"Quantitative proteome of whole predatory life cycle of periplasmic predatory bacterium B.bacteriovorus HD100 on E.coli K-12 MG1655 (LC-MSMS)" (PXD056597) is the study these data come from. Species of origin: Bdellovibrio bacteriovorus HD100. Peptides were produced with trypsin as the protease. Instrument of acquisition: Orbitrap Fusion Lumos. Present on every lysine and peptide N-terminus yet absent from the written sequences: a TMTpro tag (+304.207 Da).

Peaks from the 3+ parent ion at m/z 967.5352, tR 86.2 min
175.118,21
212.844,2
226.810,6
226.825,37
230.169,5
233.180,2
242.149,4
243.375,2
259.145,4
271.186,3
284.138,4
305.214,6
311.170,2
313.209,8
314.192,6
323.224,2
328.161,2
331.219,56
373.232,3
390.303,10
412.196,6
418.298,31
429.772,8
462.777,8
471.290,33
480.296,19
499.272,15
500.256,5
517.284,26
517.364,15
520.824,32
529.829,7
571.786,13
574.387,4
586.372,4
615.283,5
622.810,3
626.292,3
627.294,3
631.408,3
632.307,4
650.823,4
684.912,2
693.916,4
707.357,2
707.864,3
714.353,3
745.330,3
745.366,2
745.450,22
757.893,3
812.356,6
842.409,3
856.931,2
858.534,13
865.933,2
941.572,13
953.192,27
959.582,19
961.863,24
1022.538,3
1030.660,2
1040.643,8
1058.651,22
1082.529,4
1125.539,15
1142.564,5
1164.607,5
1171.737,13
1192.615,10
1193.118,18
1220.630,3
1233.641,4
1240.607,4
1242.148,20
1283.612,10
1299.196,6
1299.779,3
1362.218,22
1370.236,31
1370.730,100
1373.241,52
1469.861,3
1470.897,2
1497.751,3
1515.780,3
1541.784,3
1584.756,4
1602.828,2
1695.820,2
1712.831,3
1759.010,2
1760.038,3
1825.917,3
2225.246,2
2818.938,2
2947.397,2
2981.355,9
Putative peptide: IVGGNLTVLQSTLGTPWQVDADRR
Reliability: 99%
Modified residues: only the fixed ones | Formula: C121[13C]7H211N35[15N]2O39 | Calculated monoisotopic mass: 2899.5840 Da | Precursor error: -0.1 ppm | Explained intensity: 51% | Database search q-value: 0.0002 | Taxon: Bdellovibrio bacteriovorus | Observed mass: 2899.584 Da | Residues the ladder does not order: G14-T15, P16-V19, A21-D22
Fragment assignments: 175.118 [y1], 242.149 [int. LQ], 259.145 [y4²⁺], 284.138 [int. PW], 305.214 [whole tag], 313.209 [y2-H2O], 314.192 [y2-NH3], 328.161 [int. VGGN], 331.219 [y2], 390.303 [a1], 412.196 [int. PWQ], 418.298 [b1], 499.272 [y4-H2O], 500.256 [y4-NH3], 517.284 [y4], 517.364 [b2], 571.786 [y9²⁺], 574.387 [b3], 615.283 [y5-NH3], 626.292 [int. PWQVD], 631.408 [b4], 632.307 [y5], 650.823 [y11²⁺], 707.357 [y12²⁺], 707.864 [y12²⁺+i], 714.353 [y6-NH3], 745.450 [b5], 757.893 [y13²⁺], 842.409 [y7-NH3], 858.534 [b6], 941.572 [b7-H2O], 959.582 [b7], 961.863 [parent-NH3³⁺], 1030.660 [a8], 1040.643 [b8-H2O], 1058.651 [b8], 1125.539 [y9-NH3], 1142.564 [y9], 1171.737 [b9], 1192.615 [y22²⁺], 1193.118 [y22²⁺+i], 1233.641 [y23-NH3²⁺], 1242.148 [y23²⁺], 1283.612 [y11-NH3], 1299.779 [b10], 1469.861 [b12-H2O], 1497.751 [y13-NH3], 1584.756 [y14-NH3], 1712.831 [y15-NH3], 1759.010 [b15], 1825.917 [y16-NH3]